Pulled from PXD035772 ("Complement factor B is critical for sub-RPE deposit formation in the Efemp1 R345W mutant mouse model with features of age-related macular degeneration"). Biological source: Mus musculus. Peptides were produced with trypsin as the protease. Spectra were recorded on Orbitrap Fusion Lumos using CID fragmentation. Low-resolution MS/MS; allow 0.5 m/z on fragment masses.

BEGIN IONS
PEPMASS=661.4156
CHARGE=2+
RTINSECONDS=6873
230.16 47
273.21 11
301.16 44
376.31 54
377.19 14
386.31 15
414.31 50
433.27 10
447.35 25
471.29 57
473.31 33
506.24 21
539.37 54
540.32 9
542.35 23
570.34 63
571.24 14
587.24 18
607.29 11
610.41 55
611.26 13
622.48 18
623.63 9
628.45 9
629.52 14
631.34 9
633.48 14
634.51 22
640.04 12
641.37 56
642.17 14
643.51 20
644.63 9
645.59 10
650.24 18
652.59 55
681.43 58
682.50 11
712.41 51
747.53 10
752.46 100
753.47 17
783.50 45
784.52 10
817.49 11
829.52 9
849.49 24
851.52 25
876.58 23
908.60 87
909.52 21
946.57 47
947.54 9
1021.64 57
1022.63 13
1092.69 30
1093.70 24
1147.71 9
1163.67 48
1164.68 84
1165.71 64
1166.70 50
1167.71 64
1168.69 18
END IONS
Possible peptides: {"[TMT6plex]-ALGVAAAYK[TMT6plex]": "very strong, 99%"}
Calculated mass: 1320.8171 Da | Intensity explained: 58% | Bonds covered: 8 of 8 | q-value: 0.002 | Taxon: Mus musculus | Measured neutral mass: 1320.817 Da | Termini: one end was not made by the enzyme | Order not fixed by the main ion series: none
Fragment annotation: 273.21 a1, 301.16 b1, 376.31 y1, 377.19 y1 M+1, 386.31 a2, 414.31 b2, 471.29 b3, 539.37 y2, 540.32 y2 M+1, 542.35 a4, 570.34 b4, 571.24 b4 M+1, 610.41 y3, 611.26 y3 M+1, 641.37 b5, 652.59 precursor-H2O++, 681.43 y4, 682.50 y4 M+1, 712.41 b6, 752.46 y5, 753.47 y5 M+1, 783.50 b7, 784.52 b7 M+1, 851.52 y6, 908.60 y7, 909.52 y7 M+1, 946.57 b8, 947.54 b8 M+1, 1021.64 y8, 1022.63 y8 M+1